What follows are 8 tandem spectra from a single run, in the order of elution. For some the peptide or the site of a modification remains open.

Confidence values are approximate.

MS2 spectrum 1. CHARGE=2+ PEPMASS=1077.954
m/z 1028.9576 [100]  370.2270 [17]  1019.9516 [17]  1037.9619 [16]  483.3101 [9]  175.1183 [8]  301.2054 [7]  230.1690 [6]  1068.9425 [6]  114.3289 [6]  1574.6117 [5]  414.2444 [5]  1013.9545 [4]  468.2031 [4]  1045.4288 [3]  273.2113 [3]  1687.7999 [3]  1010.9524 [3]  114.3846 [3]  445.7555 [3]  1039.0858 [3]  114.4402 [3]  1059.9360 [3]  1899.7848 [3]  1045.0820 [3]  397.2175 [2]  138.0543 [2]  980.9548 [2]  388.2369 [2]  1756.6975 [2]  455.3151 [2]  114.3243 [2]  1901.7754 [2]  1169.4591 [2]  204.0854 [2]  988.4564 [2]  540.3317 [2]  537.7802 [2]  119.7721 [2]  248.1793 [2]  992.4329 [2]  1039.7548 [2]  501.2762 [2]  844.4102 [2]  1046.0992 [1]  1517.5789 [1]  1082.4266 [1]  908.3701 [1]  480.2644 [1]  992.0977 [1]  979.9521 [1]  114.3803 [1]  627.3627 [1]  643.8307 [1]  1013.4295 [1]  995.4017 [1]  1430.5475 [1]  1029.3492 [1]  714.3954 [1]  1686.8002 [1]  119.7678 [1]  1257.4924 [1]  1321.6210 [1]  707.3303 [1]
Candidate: (+229.16)-AS(+79.97)IGSSSSSSSC(+57.02)C(+57.02)SSPAAR
Posterior probability: 99%
Peak assignments: 175.12 (y1), 414.24 (y4), 501.28 (y5), 908.37 (y8), 995.40 (y9), 1082.43 (y10), 1169.46 (y11), 1430.55 (y14), 1517.58 (y15), 1574.61 (y16), 301.21 (b1), 468.20 (b2), 397.22 (y4-NH3), 1756.70 (y18-H3PO4), 370.23 (b2-H3PO4), 483.31 (b3-H3PO4), 540.33 (b4-H3PO4), 627.36 (b5-H3PO4), 707.33 (b5-H2O), 714.40 (b6-H3PO4), 273.21 (a1), 1028.96 (parent-H3PO4 2+), 1068.94 (parent-H2O 2+), 230.17 (tag ion)

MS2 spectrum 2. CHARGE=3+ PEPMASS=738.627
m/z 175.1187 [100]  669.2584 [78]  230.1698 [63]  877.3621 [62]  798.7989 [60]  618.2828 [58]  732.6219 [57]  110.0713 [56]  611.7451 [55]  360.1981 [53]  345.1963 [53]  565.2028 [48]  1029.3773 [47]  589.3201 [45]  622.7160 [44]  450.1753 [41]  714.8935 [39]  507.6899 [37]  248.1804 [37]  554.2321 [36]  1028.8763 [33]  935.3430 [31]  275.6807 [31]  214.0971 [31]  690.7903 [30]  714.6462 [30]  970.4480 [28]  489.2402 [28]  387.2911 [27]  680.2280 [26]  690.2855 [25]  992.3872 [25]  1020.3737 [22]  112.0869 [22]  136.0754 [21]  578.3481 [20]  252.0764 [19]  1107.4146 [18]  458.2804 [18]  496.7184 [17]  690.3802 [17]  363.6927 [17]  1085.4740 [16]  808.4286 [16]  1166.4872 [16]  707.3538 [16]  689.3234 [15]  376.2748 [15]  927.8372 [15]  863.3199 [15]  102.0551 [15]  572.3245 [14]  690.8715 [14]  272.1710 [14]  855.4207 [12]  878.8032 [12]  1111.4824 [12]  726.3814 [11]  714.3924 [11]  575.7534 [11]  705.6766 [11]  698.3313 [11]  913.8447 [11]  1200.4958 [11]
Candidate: (+229.16)-DLMHEDDDDSGDEEGQR with a sodium ion in place of a proton (+21.982 Da) (unlocalised)
Posterior probability: 90%
Peak assignments: 175.12 (y1), 360.20 (y3), 489.24 (y4), 618.28 (y5), 877.36 (y8), 507.69 (y9 2+), 565.20 (y10 2+), 622.72 (y11 2+), 680.23 (y12 2+), 878.80 (y15 2+), 935.34 (y16 2+), 345.20 (b1), 458.28 (b2), 589.32 (b3), 726.38 (b4), 363.69 (b4 2+), 855.42 (b5), 970.45 (b6), 1085.47 (b7), 1200.50 (b8), 669.26 (b9 2+), 798.80 (b12 2+), 863.32 (b13 2+), 927.84 (b14 2+), 1020.37 (b16 2+), 732.62 (parent-H2O 3+), 102.06 (E immonium), 110.07 (H immonium), 112.09 (R-NH3 immonium), 230.17 (tag ion)

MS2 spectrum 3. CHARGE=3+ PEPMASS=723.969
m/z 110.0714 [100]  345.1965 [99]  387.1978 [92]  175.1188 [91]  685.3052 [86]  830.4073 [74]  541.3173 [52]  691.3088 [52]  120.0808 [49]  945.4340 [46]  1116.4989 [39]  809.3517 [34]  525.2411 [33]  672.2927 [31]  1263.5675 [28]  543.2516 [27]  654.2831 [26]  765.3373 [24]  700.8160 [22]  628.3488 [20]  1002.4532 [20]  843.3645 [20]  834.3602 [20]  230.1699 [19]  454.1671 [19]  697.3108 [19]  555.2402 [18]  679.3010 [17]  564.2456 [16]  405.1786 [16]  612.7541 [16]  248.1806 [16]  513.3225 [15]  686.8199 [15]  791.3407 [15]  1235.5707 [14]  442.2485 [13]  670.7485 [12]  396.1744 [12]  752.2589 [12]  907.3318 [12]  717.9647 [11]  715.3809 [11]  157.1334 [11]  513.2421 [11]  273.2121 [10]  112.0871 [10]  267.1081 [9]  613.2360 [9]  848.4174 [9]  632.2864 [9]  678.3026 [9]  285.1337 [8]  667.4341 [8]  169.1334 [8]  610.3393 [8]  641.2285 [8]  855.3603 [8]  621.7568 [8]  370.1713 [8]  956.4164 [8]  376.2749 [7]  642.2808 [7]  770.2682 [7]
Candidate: (+229.16)-DPVSSDN(+0.98)GNFHESS(+79.97)PDR
Posterior probability: 90%
Peak assignments: 175.12 (y1), 387.20 (y3), 641.23 (y5), 770.27 (y6), 907.33 (y7), 454.17 (y7 2+), 613.24 (y10 2+), 670.75 (y11 2+), 345.20 (b1), 442.25 (b2), 541.32 (b3), 628.35 (b4), 715.38 (b5), 830.41 (b6), 945.43 (b7), 1002.45 (b8), 1116.50 (b9), 1263.57 (b10), 700.82 (b11 2+), 765.34 (b12 2+), 370.17 (y3-NH3), 543.25 (y5-H3PO4), 672.29 (y6-H3PO4), 752.26 (y6-H2O), 809.35 (y7-H3PO4), 405.18 (y7-H3PO4 2+), 956.42 (y8-H3PO4), 564.25 (y10-H3PO4 2+), 621.76 (y11-H3PO4 2+), 610.34 (b4-H2O), 843.36 (b14-H3PO4 2+), 513.32 (a3), 1235.57 (a10), 691.31 (parent-H3PO4 3+), 717.96 (parent-H2O 3+), 267.11 (int(HE)), 285.13 (int(FH)), 110.07 (H immonium), 112.09 (R-NH3 immonium), 120.08 (F immonium), 230.17 (tag ion)

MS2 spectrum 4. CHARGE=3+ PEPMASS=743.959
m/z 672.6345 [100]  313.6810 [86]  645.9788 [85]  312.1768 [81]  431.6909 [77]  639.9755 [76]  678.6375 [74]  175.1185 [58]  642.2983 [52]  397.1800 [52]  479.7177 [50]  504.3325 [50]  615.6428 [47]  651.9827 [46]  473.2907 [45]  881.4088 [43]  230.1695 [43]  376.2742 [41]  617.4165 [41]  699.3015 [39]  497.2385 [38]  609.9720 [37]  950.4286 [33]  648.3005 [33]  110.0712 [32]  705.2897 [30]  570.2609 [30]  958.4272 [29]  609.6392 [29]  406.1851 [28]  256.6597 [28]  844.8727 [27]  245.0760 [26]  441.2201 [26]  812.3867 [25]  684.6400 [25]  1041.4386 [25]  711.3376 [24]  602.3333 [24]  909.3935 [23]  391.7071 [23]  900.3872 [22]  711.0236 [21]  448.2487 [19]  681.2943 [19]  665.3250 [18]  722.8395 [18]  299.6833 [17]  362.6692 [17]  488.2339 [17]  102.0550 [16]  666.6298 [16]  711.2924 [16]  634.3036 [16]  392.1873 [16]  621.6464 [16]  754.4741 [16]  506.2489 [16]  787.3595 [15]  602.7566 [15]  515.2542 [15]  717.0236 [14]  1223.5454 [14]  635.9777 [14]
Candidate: (+229.16)-RGS(+79.97)NS(+79.97)SLC(+57.02)S(+79.97)IEEEHR
Posterior probability: 85%
Close rivals: (+229.16)-RGS(+79.97)NSS(+79.97)LC(+57.02)S(+79.97)IEEEHR (prob. 15%)
The doubt is over which residue is modified.
Peak assignments (best match): 175.12 (y1), 312.18 (y2), 441.22 (y3), 570.26 (y4), 699.30 (y5), 812.39 (y6), 362.67 (b4 2+), 681.29 (y5-H2O), 881.41 (y7-H3PO4), 1041.44 (y8-H3PO4), 256.66 (b3-H3PO4 2+), 313.68 (b4-H3PO4 2+), 397.18 (b5-H3PO4 2+), 497.24 (b7-H3PO4 2+), 711.29 (parent-H3PO4 3+), 102.06 (E immonium), 110.07 (H immonium), 230.17 (tag ion)

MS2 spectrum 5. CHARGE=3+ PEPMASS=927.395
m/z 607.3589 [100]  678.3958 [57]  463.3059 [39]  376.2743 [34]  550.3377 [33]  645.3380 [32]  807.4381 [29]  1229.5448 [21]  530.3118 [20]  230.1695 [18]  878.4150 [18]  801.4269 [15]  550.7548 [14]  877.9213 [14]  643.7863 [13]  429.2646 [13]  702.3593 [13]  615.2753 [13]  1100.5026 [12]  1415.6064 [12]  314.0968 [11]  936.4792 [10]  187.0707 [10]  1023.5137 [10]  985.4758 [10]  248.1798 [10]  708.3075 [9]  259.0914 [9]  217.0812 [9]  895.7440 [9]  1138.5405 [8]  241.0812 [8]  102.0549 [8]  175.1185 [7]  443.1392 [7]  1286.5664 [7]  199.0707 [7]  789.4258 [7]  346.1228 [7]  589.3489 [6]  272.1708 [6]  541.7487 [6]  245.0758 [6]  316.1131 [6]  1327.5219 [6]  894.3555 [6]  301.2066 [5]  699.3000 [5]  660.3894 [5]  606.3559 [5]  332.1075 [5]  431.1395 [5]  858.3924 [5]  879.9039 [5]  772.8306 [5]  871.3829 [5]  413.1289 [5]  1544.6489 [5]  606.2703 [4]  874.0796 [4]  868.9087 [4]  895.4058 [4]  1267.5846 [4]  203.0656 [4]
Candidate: (+229.16)-AQTN(+0.98)GVS(+79.97)DDEGEEDSEEAGSSK(+229.16)
Posterior probability: 90%
Peak assignments: 376.27 (y1), 463.31 (y2), 550.34 (y3), 607.36 (y4), 678.40 (y5), 807.44 (y6), 936.48 (y7), 1023.51 (y8), 1138.54 (y9), 1267.58 (y10), 301.21 (b1), 429.26 (b2), 530.31 (b3), 645.34 (b4), 702.36 (b5), 801.43 (b6), 1327.52 (b10), 589.35 (y4-H2O), 660.39 (y5-H2O), 789.43 (y6-H2O), 985.48 (b8-H3PO4), 1100.50 (b9-H3PO4), 1229.54 (b10-H3PO4), 1286.57 (b11-H3PO4), 1415.61 (b12-H3PO4), 1544.65 (b13-H3PO4), 187.07 (int(EG)), 199.07 (int(TN(+0.98)-H2O)), 203.07 (int(DS)), 217.08 (int(TN(+0.98))), 241.08 (int(EE-H2O)), 245.08 (int(DE)), 259.09 (int(EE)), 314.10 (int(EDS-H2O)), 316.11 (int(EGE)), 332.11 (int(EDS)), 346.12 (int(SEE)), 431.14 (int(DEGE)), 102.05 (E immonium), 230.17 (tag ion)

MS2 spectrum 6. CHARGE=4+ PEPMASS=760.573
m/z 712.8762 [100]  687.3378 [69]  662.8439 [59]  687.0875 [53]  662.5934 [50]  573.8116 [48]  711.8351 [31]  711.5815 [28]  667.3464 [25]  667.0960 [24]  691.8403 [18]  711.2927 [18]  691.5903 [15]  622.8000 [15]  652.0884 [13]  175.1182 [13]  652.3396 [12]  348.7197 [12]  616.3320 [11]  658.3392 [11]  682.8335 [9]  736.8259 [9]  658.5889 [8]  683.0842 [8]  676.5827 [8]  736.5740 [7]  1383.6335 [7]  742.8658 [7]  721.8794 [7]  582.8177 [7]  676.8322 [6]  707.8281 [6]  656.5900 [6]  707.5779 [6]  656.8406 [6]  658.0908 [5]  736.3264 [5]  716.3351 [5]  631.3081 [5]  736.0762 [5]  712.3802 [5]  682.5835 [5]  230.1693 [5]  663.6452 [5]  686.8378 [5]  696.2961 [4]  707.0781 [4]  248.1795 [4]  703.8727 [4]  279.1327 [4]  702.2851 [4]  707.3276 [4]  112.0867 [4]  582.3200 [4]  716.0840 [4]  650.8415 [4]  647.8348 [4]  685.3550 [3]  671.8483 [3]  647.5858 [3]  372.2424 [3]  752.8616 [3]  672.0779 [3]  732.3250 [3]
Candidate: (+229.16)-AAPARPPPEDS(+79.97)S(+79.97)DS(+79.97)ERAQS(+79.97)PLRR
Posterior probability: 60%
Close rivals: something unlisted (prob. 40%)
Peak assignments: 175.12 (y1), 372.24 (b2), 348.72 (b5 2+), 616.33 (b10 2+), 631.31 (y10-H3PO4 2+), 650.84 (b11-H3PO4 2+), 736.08 (parent-H3PO4 4+), 112.09 (R-NH3 immonium), 230.17 (tag ion), 736.33 (parent-H3PO4 4+ iso1), 736.57 (parent-H3PO4 4+ iso2), 736.83 (parent-H3PO4 4+ iso3)

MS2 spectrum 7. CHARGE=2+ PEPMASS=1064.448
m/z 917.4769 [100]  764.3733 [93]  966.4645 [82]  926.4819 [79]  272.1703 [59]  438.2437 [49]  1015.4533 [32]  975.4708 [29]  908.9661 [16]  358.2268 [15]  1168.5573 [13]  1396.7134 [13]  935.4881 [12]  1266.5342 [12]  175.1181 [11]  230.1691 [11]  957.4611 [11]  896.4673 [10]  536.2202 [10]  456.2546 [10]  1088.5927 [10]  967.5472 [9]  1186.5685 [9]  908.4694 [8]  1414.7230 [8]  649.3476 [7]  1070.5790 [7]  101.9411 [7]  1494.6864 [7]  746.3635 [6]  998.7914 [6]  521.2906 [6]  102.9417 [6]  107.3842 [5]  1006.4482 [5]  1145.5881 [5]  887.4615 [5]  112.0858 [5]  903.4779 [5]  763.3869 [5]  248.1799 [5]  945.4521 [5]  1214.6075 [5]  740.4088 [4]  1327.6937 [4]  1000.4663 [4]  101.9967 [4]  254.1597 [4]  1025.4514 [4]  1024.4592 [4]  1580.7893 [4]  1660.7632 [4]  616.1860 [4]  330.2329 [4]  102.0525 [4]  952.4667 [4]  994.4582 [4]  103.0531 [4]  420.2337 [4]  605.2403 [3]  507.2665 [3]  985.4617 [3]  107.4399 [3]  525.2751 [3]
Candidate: (+229.16)-QYQDPQRS(+79.97)LS(+79.97)PS(+79.97)PR
Posterior probability: 98%
Peak assignments: 175.12 (y1), 272.17 (y2), 536.22 (y4), 358.23 (b1), 521.29 (b2), 649.35 (b3), 764.37 (b4), 1145.59 (b7), 254.16 (y2-H2O), 438.24 (y4-H3PO4), 605.24 (y5-H3PO4), 1266.53 (y10-H3PO4), 746.36 (b4-H2O), 1214.61 (b8-H3PO4), 1327.69 (b9-H3PO4), 1494.69 (b10-H3PO4), 330.23 (a1), 1015.45 (parent-H3PO4 2+), 112.09 (R-NH3 immonium), 230.17 (tag ion)

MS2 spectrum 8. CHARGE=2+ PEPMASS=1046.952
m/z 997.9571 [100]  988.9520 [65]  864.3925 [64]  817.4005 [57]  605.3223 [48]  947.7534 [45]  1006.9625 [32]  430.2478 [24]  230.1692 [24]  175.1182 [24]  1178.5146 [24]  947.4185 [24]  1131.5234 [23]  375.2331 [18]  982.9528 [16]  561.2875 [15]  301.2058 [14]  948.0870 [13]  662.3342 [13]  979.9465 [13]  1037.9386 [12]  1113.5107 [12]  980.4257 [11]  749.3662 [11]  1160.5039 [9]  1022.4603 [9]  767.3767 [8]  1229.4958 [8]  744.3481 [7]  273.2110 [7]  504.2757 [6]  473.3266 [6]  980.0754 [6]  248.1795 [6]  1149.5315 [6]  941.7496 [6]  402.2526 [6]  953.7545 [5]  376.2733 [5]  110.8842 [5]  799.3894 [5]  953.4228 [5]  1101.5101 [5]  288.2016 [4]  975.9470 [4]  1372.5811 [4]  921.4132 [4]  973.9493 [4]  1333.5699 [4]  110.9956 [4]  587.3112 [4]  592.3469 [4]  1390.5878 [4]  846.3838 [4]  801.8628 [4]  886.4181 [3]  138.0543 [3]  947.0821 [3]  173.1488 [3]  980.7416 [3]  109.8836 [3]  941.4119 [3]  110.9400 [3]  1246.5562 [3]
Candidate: (+229.16)-AEMTSN(+0.98)GT(+79.97)SSPDTESIR
Posterior probability: 90%
Peak assignments: 175.12 (y1), 288.20 (y2), 375.23 (y3), 504.28 (y4), 605.32 (y5), 817.40 (y7), 1229.50 (y11), 301.21 (b1), 430.25 (b2), 561.29 (b3), 662.33 (b4), 749.37 (b5), 864.39 (b6), 921.41 (b7), 587.31 (y5-H2O), 799.39 (y7-H2O), 886.42 (y8-H2O), 1131.52 (y11-H3PO4), 1246.56 (y12-H3PO4), 1333.57 (y13-H3PO4), 846.38 (b6-H2O), 1178.51 (b10-H3PO4), 1390.59 (b12-H3PO4), 273.21 (a1), 402.25 (a2), 997.96 (parent-H3PO4 2+), 1037.94 (parent-H2O 2+), 230.17 (tag ion)

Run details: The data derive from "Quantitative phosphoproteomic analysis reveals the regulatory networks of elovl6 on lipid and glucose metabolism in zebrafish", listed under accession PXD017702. The sample material stems from Danio rerio. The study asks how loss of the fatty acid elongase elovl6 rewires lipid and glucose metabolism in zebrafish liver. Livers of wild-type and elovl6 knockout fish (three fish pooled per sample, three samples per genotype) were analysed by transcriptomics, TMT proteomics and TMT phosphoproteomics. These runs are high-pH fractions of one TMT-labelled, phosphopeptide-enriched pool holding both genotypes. The digest was prepared with trypsin. Mass spectrometer: Q Exactive Plus. Fragmentation method: HCD.